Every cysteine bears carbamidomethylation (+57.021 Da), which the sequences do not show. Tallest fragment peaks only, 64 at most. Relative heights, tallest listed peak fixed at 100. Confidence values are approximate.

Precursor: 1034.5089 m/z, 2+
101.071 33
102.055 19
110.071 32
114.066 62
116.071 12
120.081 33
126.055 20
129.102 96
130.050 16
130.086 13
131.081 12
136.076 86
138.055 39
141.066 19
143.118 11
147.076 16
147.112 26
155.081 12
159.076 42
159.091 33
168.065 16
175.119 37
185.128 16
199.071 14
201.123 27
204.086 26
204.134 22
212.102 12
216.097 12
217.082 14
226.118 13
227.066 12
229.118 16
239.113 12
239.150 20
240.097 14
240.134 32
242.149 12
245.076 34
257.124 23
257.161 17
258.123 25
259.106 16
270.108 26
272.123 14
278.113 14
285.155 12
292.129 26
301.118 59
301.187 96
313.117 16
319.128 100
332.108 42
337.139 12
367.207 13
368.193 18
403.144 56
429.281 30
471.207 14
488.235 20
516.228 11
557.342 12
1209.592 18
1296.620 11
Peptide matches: {"ASEDIYNGLAWYQQKPGK": 0.90}
Mods: none; Monoisotopic mass: 2067.0062 Da; Precursor mass error: -1.4 ppm; Bond coverage: 8 of 17; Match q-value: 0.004; Measured neutral mass: 2067.003 Da; Stretches of unproven order: A1-S2, E3-D4, Y6-Q13
Peaks accounted for:
101.071 33 imm. Q
102.055 19 imm. E
110.071 32 unassigned
114.066 62 unassigned
116.071 12 unassigned
120.081 33 unassigned
126.055 20 unassigned
129.102 96 y1-H2O
130.050 16 unassigned
130.086 13 y1-NH3
131.081 12 a2
136.076 86 imm. Y
138.055 39 unassigned
141.066 19 b2-H2O
143.118 11 unassigned
147.076 16 unassigned
147.112 26 y1
155.081 12 unassigned
159.076 42 b2
159.091 33 imm. W
168.065 16 unassigned
175.119 37 unassigned
185.128 16 unassigned
199.071 14 unassigned
201.123 27 unassigned
204.086 26 unassigned
204.134 22 y2
212.102 12 unassigned
216.097 12 unassigned
217.082 14 unassigned
226.118 13 unassigned
227.066 12 unassigned
229.118 16 unassigned
239.113 12 unassigned
239.150 20 unassigned
240.097 14 unassigned
240.134 32 unassigned
242.149 12 GLA internal
245.076 34 unassigned
257.124 23 unassigned
257.161 17 unassigned
258.123 25 unassigned
259.106 16 unassigned
270.108 26 b3-H2O
272.123 14 unassigned
278.113 14 unassigned
285.155 12 NGL internal
292.129 26 unassigned
301.118 59 unassigned
301.187 96 y3
313.117 16 unassigned
319.128 100 unassigned
332.108 42 SED internal
337.139 12 unassigned
367.207 13 unassigned
368.193 18 unassigned
403.144 56 b4
429.281 30 y4
471.207 14 unassigned
488.235 20 a5
516.228 11 b5
557.342 12 y5
1209.592 18 unassigned
1296.620 11 unassigned

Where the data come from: Sampled organism(s): Rattus norvegicus. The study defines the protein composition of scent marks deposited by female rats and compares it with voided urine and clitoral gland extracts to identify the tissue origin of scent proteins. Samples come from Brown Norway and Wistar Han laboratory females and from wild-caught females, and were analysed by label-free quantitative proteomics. Scent marks, urine or clitoral gland extracts diluted in 25 mM ammonium bicarbonate, in-solution trypsin digestion; nanoLC C18 (50 cm) 3-40% acetonitrile gradient, Q Exactive or Q Exactive HF, DDA top-10 HCD, label-free quantification. Sample details: method: nanoLC-MS/MS, data-dependent acquisition, label-free. Digest: trypsin.